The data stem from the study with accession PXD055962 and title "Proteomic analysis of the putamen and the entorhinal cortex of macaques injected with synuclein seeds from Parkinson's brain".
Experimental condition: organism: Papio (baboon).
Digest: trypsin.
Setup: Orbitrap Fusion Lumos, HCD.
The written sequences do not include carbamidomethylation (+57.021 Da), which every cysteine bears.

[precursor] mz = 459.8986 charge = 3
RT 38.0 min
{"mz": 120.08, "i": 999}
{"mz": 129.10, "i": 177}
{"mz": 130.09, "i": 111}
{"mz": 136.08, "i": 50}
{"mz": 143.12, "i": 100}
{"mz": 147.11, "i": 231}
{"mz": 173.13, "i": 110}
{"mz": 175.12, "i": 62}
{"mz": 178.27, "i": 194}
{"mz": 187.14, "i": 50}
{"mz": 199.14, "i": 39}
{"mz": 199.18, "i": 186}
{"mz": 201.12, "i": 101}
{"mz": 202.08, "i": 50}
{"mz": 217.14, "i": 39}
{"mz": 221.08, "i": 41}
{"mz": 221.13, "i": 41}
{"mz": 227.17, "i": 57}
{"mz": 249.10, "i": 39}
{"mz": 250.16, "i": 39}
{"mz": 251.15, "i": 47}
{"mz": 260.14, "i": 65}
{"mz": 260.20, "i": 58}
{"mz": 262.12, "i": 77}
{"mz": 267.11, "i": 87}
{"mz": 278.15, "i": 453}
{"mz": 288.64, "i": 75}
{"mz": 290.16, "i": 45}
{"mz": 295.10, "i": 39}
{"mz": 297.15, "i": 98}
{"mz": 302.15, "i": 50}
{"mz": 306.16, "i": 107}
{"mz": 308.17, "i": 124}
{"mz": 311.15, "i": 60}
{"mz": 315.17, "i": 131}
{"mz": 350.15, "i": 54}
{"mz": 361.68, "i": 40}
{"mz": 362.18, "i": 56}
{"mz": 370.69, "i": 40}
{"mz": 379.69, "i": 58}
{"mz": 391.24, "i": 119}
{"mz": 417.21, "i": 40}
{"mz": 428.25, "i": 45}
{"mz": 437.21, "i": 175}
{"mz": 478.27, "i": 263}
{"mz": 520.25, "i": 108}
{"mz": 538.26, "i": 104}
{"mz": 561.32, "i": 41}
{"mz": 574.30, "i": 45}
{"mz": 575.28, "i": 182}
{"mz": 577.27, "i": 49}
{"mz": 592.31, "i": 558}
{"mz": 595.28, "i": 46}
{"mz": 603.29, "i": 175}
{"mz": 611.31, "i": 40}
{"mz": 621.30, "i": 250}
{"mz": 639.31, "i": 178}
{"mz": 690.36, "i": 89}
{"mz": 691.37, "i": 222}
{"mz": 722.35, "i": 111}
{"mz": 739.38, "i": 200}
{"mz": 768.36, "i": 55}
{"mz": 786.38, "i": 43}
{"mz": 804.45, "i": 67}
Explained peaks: 120.08 (immonium F), 129.10 (y(1)-H2O), 130.09 (y(1)-NH3), 143.12 (a(2)), 147.11 (y(1)), 173.13 (internal SI-CO), 201.12 (internal SI), 202.08 (internal NS), 249.10 (internal HE-H2O), 251.15 (internal IH), 260.14 (y(2)-H2O), 262.12 (internal FN), 267.11 (internal HE), 278.15 (y(2)), 290.16 (b(3)-H2O), 297.15 (internal NSI-H2O), 308.17 (b(3)), 311.15 (b(6)-H2O 2+), 315.17 (internal NSI), 361.68 (y(6)-NH3 2+), 391.24 (y(3)), 437.21 (b(4)), 478.27 (y(4)), 520.25 (b(5)-H2O), 538.26 (b(5)), 574.30 (y(5)-H2O), 575.28 (y(5)-NH3), 592.31 (y(5)), 595.28 (y(10)-H2O 2+), 611.31 (a(6)), 621.30 (b(6)-H2O), 639.31 (b(6)), 722.35 (y(6)-NH3), 739.38 (y(6)), 768.36 (b(7)-H2O), 786.38 (b(7))
Peptide matches:
- GIHETTFNSIMK [0.99]
Formula: C60H96N16O19S; Theoretical neutral mass: 1376.6758 Da; Mass error: -1.4 ppm; Backbone bonds with an ion: 9 of 11; Cleavage: one end was not made by the enzyme